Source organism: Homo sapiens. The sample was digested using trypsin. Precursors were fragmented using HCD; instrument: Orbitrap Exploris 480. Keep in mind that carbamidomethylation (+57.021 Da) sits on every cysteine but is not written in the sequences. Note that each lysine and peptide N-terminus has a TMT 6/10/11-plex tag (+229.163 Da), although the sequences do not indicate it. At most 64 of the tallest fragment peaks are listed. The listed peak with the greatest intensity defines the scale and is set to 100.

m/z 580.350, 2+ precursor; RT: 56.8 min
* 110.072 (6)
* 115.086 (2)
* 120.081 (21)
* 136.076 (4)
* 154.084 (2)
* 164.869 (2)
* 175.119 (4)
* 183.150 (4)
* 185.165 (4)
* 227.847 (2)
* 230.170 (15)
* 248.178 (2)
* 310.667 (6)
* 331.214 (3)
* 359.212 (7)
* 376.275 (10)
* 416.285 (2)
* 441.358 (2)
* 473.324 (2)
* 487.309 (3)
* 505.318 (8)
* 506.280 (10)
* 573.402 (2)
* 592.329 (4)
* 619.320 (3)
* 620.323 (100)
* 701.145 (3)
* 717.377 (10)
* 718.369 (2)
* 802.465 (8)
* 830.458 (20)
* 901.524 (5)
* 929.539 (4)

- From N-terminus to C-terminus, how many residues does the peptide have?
  It contains 8 residues.

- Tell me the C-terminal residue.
  Valine, i.e. V.

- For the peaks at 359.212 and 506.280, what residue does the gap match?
  Here the gap is 147.068, a match for phenylalanine (F) with its residue mass of 147.068.

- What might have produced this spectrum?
  EFNPLVIV
Probability correct: 0.98

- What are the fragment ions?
  120.081: Imm-F | 230.170: whole tag | 331.214: a1+ | 359.212: b1+ | 506.280: b2+ | 592.329: a3+ | 620.323: b3+ | 717.377: b4+ | 802.465: a5+ | 830.458: b5+